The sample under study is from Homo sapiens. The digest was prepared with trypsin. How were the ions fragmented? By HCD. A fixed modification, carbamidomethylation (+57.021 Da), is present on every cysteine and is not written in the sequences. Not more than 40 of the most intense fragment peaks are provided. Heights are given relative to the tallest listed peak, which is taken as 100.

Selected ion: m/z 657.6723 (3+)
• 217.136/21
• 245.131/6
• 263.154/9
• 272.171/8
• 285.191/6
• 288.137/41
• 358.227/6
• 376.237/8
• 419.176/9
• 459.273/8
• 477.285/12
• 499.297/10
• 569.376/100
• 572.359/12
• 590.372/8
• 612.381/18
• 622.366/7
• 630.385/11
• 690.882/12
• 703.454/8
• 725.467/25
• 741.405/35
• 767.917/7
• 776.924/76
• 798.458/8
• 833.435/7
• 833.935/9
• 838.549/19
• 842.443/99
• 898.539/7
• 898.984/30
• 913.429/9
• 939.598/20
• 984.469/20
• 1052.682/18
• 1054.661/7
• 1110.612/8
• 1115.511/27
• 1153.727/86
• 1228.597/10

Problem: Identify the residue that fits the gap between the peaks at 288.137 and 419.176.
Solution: Gap: 131.039 | Match: methionine (M) | Residue mass: 131.040

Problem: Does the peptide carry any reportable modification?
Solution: Yes. Reportable: carbamylation on the N-terminus.

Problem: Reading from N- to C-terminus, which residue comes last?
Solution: R, arginine.

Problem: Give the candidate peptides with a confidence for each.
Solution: (+43.01)-MIMATNRPDTLDPALLR (0.99)

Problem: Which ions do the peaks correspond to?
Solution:
mz,ion
569.376,y5+
285.191,y5++
898.539,y8+
1110.612,y10+
690.882,y12++
741.405,y13++
776.924,y14++
842.443,y15++
898.984,y16++
288.137,b2+
419.176,b3+
767.917,y14-H2O++
833.435,y15-H2O++
833.935,y15-NH3++
217.136,int IM-CO
245.131,int IM